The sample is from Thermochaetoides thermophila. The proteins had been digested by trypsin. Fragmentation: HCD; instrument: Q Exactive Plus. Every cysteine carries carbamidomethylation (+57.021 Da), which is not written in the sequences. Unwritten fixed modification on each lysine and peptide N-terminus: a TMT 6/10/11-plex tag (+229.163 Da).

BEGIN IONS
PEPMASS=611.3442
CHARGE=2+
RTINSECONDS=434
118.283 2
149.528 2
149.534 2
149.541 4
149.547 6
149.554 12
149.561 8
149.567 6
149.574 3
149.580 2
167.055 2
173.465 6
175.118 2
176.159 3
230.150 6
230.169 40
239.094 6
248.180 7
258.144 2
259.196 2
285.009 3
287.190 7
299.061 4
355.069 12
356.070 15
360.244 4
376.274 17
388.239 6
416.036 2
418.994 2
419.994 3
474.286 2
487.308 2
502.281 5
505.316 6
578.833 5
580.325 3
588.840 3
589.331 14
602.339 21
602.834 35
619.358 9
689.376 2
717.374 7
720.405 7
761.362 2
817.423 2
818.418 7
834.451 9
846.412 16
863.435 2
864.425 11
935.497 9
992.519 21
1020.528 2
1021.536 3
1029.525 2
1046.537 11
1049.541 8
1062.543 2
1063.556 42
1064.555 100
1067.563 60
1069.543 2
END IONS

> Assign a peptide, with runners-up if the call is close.
1. GTNTNEK [99%]

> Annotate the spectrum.
230.169: cleaved tag
259.196: a1
287.190: b1
360.244: a2
376.274: y1
388.239: b2
474.286: a3
487.308: y2-H2O
502.281: b3
505.316: y2
602.339: precursor-H2O^2
602.834: precursor-NH3^2
619.358: y3
689.376: a5
717.374: b5
720.405: y4
817.423: y5-NH3
818.418: a6
834.451: y5
846.412: b6
935.497: y6